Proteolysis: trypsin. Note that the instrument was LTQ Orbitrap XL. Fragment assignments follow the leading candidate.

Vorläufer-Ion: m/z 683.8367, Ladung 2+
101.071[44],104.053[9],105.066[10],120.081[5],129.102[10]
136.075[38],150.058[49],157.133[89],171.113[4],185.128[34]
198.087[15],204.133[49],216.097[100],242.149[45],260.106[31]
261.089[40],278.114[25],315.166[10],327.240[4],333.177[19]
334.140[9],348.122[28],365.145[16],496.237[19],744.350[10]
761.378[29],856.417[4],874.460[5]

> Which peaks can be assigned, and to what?
101.071,Imm-Q
104.053,Imm-M
136.075,Imm-Y
150.058,y1
157.133,a2
171.113,int(IG)
185.128,b2
198.087,int(QS-H2O)
216.097,int(QS)
242.149,b3
260.106,y2-H2O
261.089,y2-NH3
278.114,y2
348.122,y3-NH3
365.145,y3
744.350,b7-NH3
761.378,b7
874.460,b8

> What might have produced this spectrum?
AIGLENYLQSQM - confident